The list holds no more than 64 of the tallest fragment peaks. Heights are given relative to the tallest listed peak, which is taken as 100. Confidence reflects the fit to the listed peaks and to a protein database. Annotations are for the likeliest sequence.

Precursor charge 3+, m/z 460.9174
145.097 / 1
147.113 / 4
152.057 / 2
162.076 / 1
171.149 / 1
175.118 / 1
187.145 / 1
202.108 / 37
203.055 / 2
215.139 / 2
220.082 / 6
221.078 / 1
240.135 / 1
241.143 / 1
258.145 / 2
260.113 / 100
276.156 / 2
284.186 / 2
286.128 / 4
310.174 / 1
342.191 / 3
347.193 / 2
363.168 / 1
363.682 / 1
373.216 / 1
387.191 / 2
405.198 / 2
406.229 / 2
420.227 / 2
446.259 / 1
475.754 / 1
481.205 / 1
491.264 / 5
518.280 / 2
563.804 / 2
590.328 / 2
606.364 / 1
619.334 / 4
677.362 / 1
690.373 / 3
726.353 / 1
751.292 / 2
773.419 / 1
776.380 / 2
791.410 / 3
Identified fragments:
mz,ion
147.113,y1+
276.156,y2+
405.198,y3+
518.280,y4+
619.334,y5+
310.174,y5++
690.373,y6+
791.410,y7+
420.227,b3+
491.264,b4+
590.328,b5+
258.145,y2-H2O+
387.191,y3-H2O+
773.419,y7-H2O+
Putative peptide: KYQAVTATLEEK (0.99)
Modifications: none; Mass error: +0.5 ppm; Explained intensity: 16%; Backbone bonds with an ion: 9 of 11; Observed mass: 1379.730 Da; Cleavage: one end was not made by the enzyme; Residues the ladder does not order: K1-Q3

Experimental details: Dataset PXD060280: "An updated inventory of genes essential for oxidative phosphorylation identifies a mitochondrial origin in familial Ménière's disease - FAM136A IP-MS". The origin of the sample is Homo sapiens. The digestion used trypsin. Acquisition: HCD on Orbitrap Exploris 480.